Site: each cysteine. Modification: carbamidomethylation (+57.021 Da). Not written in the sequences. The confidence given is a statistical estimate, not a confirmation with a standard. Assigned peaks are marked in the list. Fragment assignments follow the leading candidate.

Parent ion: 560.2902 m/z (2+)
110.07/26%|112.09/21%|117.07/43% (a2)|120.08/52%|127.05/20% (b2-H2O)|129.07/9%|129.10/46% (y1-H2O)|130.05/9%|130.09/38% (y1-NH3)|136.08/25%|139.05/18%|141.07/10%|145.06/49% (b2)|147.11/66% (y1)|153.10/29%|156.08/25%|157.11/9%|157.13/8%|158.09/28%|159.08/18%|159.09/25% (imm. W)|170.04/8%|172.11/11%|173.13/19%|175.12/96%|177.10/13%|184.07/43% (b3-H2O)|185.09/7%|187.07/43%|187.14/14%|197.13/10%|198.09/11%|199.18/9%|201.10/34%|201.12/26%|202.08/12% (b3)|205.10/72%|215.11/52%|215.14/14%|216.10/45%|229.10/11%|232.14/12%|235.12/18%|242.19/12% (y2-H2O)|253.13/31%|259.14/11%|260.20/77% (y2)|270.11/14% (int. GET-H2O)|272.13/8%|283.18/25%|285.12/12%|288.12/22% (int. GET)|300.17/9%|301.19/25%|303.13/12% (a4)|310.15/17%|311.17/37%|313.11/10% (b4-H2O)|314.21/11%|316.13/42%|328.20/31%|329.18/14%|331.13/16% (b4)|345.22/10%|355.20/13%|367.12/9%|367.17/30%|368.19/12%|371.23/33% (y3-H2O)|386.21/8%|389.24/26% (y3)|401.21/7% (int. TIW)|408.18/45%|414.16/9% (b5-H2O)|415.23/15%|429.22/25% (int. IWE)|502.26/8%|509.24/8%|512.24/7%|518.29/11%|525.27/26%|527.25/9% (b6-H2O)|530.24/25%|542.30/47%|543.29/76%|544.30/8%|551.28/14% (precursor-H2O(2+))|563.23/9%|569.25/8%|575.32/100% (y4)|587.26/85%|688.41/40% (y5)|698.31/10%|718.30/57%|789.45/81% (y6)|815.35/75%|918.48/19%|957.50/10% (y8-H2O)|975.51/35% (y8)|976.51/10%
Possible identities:
  GSGETIWEIK [firm]
Elemental formula: C50H78N12O17
Matched intensity: 34%
Bonds covered: 8 of 9
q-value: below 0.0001
Order not shown by the fragments: G1-S2

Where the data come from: The peptides come from proteins digested with trypsin. Measured on Q Exactive (HCD).